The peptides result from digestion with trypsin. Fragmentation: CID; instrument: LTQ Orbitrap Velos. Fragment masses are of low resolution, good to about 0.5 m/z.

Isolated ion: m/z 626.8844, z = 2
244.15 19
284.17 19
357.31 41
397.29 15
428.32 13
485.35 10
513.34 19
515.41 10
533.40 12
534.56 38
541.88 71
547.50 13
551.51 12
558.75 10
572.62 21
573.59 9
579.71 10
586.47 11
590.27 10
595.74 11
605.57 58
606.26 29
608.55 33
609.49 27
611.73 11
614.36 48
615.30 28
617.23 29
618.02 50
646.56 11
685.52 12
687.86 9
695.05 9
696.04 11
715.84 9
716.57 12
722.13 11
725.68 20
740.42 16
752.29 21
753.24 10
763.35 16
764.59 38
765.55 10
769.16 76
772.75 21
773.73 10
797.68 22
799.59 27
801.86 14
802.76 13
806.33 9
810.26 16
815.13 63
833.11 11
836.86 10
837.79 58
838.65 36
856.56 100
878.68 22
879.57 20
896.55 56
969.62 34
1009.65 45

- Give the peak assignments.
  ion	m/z
y2 +PK	244.15
y3 +L	357.31
y5 +GV	513.34
y6 +T	614.36
y7 +A	685.52
y8 +N	799.59
y9 +G	856.56
y10 +I	969.62
y10^2+	485.35
y11^2+ +L	541.88
b3 +AVL	284.17
b4 +I	397.29
b8	740.42
b10 +GV	896.55
b11 +L	1009.65
prec-H2O^2+	618.02

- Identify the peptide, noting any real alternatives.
  AVLIGNATGVLPK (prob. 0.99)

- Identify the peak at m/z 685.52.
  That peak, m/z 685.52, is y7: the last 7 residues (ATGVLPK), charge 1+.

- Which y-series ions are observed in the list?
  y2, y3, y5, y6, y7, y8, y9, y10 and y11.

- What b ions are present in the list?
  b3, b4, b8, b10 and b11.

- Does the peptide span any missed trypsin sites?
  None.